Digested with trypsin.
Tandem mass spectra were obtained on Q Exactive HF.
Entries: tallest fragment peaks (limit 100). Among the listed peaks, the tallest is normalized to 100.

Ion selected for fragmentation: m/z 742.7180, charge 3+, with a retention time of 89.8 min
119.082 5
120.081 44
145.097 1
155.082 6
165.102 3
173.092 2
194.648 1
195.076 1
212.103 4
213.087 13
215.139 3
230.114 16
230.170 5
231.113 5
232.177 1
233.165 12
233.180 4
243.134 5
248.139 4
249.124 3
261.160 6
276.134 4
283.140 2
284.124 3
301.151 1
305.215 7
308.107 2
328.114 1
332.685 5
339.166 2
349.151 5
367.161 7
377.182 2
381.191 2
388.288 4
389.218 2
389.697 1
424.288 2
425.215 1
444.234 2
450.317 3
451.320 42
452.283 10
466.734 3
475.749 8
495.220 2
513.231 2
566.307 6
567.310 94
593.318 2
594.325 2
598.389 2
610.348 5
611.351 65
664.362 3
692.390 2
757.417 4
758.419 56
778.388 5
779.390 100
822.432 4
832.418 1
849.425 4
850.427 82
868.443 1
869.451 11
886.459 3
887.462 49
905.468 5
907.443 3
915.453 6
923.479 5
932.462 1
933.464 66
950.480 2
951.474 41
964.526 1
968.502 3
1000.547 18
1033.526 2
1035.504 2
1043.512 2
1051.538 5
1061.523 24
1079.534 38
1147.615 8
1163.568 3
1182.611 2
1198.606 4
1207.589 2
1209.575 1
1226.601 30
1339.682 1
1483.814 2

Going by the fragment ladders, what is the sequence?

A precursor at m/z 742.7180 with charge 3+ means a neutral mass of 2225.132 Da.

We read the y series from the C-terminus, starting from water plus a proton (19.018):
y1 451.320: +432.302 = K(+304.21)
y2 611.351: +160.031 = C(+57.02)
y3 758.419: +147.068 = F
y4 887.462: +129.043 = E
y5 1000.547: +113.085 = L/I
y6 1147.615: +147.068 = F
Subtract the last y ion from the whole peptide (MH+): 1078.52 = a gap (residues unknown)

b ions in order from the N-terminus, measured from a proton (1.007):
b1 452.283: +451.276 = F with the terminal +304.21
b2 567.310: +115.027 = D
b3 664.362: +97.052 = P
b4 779.390: +115.028 = D
b5 850.427: +71.037 = A
b6 951.474: +101.047 = T
b7 1079.534: +128.060 = Q
b8 1226.601: +147.067 = F
b9 1339.682: +113.081 = L/I

Matched peptide: [+304.2071]-FDPDATQFIEFC[+57.0215]K[+304.2071]. Calculated mass: 2225.132 Da. The mass differences alone cannot distinguish L from I.

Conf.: 0.99
Annotated peaks: y1 = 451.32; y2 = 611.35; y3 = 758.42; y4 = 887.46; y4(2+) = 444.23; y5 = 1000.55; y6 = 1147.62; b1 = 452.28; b2 = 567.31; b3 = 664.36; b4 = 779.39; b5 = 850.43; b6 = 951.47; b7 = 1079.53; b8 = 1226.60; b9 = 1339.68; y2-17 = 594.33; y4-18 = 869.45; b5-18 = 832.42; b6-18 = 933.46; b7-18 = 1061.52; b8-17 = 1209.58; a1 = 424.29; a5 = 822.43; a6 = 923.48; a7 = 1051.54; a8 = 1198.61; int. AT-28 = 145.10; int. AT-18 = 155.08; int. AT = 173.09; int. TQ-18 = 212.10; int. DP = 213.09; int. IE-28 = 215.14; int. TQ = 230.11; int. FI-28 = 233.17; int. IE = 243.13; int. QF-28 = 248.14; int. FI = 261.16; int. QF = 276.13; int. ATQ-18 = 283.14; int. PDA = 284.12; int. ATQ = 301.15; int. FC[+57.0215] = 308.11; int. DPD = 328.11; int. TQF = 377.18; int. QFI = 389.22; int. PDATQ = 513.23; imm. F = 120.08; intact tag = 305.22